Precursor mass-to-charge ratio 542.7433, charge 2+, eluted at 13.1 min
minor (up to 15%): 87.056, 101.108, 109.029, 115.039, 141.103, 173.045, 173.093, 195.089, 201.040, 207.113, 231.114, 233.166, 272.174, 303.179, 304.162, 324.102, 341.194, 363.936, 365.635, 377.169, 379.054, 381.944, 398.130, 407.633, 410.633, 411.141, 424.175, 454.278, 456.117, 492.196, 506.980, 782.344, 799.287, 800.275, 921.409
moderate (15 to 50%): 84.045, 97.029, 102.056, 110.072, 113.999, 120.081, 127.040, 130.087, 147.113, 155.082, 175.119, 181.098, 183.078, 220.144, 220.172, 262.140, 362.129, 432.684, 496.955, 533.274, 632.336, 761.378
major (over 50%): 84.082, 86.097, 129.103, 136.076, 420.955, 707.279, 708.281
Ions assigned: [(175.12, "y1"), (303.18, "y2"), (533.27, "y4"), (632.34, "y5"), (761.38, "y6"), (921.41, "y7"), (324.10, "b2"), (84.05, "imm. E-H2O"), (102.06, "imm. E"), (136.08, "imm. Y")]
Match: YC(cam)EVTEQR [very high, 99%]
PTMs: carbamidomethylation on C2
Intensity explained: 20%
Bonds covered: 6 of 7
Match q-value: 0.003

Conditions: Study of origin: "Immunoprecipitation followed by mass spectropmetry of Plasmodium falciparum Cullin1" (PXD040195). Material from Plasmodium falciparum 3D7 was analysed. The sample: material: parasite lysate (asexual erythrocytic stages); genotype: GFP-expressing control; treatment: GFP-Trap immunoprecipitation; time: asynchronous culture; medium: RPMI 1640-albumax with human erythrocytes; extract: GFP-Trap eluate, in-gel tryptic digest. Enzymatic digestion was performed using trypsin. Acquired on Q Exactive HF with HCD.